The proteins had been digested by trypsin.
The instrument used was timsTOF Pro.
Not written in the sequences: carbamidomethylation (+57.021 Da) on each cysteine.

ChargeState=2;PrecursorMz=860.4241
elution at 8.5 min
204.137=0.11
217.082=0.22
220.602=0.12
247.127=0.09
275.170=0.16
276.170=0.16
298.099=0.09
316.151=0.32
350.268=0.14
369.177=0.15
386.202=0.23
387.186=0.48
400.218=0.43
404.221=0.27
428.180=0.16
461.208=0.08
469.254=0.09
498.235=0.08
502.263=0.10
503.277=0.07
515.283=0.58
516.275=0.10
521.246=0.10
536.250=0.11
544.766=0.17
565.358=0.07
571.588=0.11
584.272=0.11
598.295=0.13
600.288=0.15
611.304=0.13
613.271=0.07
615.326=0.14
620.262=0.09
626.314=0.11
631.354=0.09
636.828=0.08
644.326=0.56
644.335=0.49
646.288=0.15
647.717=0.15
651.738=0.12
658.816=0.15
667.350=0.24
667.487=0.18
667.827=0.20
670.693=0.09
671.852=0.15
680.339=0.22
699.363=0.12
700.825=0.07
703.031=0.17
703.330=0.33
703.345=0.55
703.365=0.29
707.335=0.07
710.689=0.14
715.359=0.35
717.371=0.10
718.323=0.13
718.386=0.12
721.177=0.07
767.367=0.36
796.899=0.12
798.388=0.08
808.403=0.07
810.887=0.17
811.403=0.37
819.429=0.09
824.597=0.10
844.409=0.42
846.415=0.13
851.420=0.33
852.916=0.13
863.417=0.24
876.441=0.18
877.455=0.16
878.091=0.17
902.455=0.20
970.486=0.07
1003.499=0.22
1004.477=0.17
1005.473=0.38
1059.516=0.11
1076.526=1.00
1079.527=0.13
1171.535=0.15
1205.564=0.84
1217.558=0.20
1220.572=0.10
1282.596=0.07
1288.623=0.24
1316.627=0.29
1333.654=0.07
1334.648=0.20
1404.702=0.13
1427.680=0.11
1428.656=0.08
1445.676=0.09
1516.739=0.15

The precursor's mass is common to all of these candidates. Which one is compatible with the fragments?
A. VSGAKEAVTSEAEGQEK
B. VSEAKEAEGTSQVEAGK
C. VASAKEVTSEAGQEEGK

The answer is VSEAKEAEGTSQVEAGK, option B.

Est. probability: 99%
Fragment matches:
mz,ion
204.137,y2
217.082,SE internal
275.170,y3
316.151,b3
369.177,b4-H2O
386.202,y4-H2O
387.186,b4
400.218,AKEA internal
404.221,y4
503.277,y5
515.283,b5
536.250,b11-H2O 2+
600.288,b12-H2O 2+
626.314,b6-H2O
644.326,b6
658.816,b13 2+
715.359,b7
718.386,y7
767.367,y15 2+
810.887,y16 2+
819.429,y8
844.409,b8
851.420,parent-H2O 2+
876.441,y9
1005.473,y10
1059.516,y11-NH3
1076.526,y11
1205.564,y12
1217.558,b12
1316.627,b13
1333.654,y13
1404.702,y14
1427.680,b14-H2O
1428.656,b14-NH3
1445.676,b14
1516.739,b15